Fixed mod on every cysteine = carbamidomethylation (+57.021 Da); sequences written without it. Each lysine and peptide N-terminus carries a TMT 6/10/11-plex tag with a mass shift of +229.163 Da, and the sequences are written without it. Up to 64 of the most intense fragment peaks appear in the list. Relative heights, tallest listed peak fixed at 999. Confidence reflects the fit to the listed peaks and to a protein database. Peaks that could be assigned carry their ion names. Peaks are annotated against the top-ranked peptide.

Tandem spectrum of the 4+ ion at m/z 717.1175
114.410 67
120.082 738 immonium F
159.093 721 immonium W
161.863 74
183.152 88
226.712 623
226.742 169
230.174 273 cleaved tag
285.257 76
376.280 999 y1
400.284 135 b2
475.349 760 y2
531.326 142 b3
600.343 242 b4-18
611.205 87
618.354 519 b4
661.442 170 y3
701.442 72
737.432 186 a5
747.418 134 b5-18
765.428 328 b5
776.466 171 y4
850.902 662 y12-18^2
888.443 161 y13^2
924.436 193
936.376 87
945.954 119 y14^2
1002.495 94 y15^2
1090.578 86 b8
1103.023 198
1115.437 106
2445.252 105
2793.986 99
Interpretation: GLMSFPLDGNNSTDFIEDWVK with a sodium ion in place of a proton (+21.982 Da) (unlocalised) (prob. 0.90)

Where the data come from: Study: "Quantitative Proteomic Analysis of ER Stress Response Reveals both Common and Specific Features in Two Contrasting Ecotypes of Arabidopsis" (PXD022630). The sample derives from Arabidopsis thaliana. Experimental condition: material: whole seedlings. Cleaved with trypsin. Run on Q Exactive, fragmented with HCD.